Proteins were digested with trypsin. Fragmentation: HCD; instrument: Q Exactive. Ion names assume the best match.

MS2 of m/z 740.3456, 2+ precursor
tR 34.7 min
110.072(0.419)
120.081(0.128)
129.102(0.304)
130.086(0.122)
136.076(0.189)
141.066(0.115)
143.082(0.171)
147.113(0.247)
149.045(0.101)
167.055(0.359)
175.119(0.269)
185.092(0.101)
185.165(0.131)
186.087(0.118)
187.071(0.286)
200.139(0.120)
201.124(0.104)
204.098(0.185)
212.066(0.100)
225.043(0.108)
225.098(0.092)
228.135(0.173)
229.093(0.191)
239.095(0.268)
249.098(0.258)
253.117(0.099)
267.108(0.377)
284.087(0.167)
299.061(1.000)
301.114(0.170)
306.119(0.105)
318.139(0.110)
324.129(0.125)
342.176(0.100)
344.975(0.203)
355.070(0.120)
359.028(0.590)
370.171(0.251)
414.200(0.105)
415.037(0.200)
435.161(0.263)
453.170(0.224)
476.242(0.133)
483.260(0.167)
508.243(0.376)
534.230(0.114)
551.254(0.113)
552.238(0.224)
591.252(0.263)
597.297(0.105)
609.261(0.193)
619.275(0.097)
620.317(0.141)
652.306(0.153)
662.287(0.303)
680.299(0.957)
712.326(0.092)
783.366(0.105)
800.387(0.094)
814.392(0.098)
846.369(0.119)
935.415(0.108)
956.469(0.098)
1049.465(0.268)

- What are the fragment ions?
  204.098 [y2+ +NA] | 318.139 [y3+ +N] | 800.387 [y8+] | 267.108 [b2+ +EH] | 324.129 [b3+ +G] | 453.170 [b4+ +E] | 552.238 [b5+ +V] | 609.261 [b6+ +G] | 680.299 [b7+ +A] | 935.415 [b10+ +PSA] | 1049.465 [b11+ +N] | 186.087 [y2-H2O+] | 187.071 [y2-NH3+] | 301.114 [y3-NH3+] | 414.200 [y4-NH3+] | 783.366 [y8-NH3+] | 249.098 [b2-H2O+] | 306.119 [b3-H2O+] | 435.161 [b4-H2O+] | 534.230 [b5-H2O+] | 591.252 [b6-H2O+] | 662.287 [b7-H2O+] | 846.369 [b9-H2O+] | 652.306 [a7+] | 185.092 [internal-PS] | 200.139 [internal-NL-CO] | 228.135 [internal-NL] | 229.093 [internal-NN] | 342.176 [internal-NLN] | 370.171 [internal-PSAN] | 597.297 [internal-PSANLN] | 110.072 [H immonium]

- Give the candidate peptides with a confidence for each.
  * EHGEVGAPSANLNNA: 0.99

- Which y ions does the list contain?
  y2, y3 and y8.